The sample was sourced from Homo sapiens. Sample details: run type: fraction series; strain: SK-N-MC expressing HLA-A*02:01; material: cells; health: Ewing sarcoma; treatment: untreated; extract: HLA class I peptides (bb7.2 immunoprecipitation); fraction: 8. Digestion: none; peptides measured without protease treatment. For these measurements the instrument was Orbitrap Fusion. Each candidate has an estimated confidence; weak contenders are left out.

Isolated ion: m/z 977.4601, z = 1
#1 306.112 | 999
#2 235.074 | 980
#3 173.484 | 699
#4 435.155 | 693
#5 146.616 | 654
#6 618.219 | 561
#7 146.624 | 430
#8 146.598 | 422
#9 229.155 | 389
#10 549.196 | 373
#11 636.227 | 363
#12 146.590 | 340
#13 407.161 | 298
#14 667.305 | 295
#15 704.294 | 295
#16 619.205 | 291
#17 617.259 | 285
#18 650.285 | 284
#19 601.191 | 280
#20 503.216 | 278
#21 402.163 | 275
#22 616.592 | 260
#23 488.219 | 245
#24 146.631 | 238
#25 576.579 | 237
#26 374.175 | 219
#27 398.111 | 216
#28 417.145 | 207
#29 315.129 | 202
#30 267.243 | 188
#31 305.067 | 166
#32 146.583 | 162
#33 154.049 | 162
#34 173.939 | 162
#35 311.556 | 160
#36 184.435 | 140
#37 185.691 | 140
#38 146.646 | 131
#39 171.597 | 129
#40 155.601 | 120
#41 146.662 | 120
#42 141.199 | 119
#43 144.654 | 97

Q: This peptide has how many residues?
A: Residue count: 9.

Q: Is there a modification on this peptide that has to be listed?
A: Yes. To report: oxidation on M2.

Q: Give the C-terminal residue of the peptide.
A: Leucine or isoleucine, written L/I.

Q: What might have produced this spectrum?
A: {"SM(ox)AENSIPL": "firm"}

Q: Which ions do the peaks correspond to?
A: y2+ = 229.155, b2+ = 235.074, b3+ = 306.112, int AEN = 315.129, int AENS = 402.163, a4+ = 407.161, b4-H2O+ = 417.145, b4+ = 435.155, b5+ = 549.196, b6-H2O+ = 618.219, b6-NH3+ = 619.205, b6+ = 636.227

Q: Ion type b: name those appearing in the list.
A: b2, b3, b4, b5 and b6.

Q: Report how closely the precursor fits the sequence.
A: The calculated m/z is 977.4608, so the error is -0.7 ppm.